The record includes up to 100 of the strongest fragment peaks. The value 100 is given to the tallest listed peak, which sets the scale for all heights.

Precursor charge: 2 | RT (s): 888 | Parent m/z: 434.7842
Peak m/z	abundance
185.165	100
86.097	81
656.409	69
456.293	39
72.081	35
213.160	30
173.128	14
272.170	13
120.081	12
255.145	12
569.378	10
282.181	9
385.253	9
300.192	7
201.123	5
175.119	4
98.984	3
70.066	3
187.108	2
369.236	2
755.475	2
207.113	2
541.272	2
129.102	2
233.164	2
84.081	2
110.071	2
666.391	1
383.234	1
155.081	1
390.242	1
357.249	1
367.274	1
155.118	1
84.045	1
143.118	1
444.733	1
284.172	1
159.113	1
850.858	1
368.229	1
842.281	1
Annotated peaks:
mz,ion
175.119,y1 +R
272.170,y2 +P
385.253,y3 +I
456.293,y4 +A
569.378,y5 +I
656.409,y6 +S
755.475,y7 +V
213.160,b2 +LV
300.192,b3 +S
255.145,y2-NH3
368.229,y3-NH3
369.236,y7-H2O 2+
282.181,b3-H2O
185.165,a2
159.113,int(VS-CO)
173.128,int(SI-CO)
187.108,int(VS)
201.123,int(SI)
70.066,Imm-P
72.081,Imm-V
86.097,Imm-L/I
ID: LVSIAIPR (99%)
Formula: C40H73N11O10
Calculated monoisotopic mass: 867.5542 Da
Precursor mass error: -0.4 ppm
Intensity explained: 91%
Bond coverage: 7 of 7
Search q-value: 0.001
Measured neutral mass: 867.554 Da

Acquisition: Sample conditions: organism: unclassified Chromatiaceae bacterium; strain: isolate SS13; material: cells. Enzyme: trypsin. Instrument for these spectra: Q Exactive HF.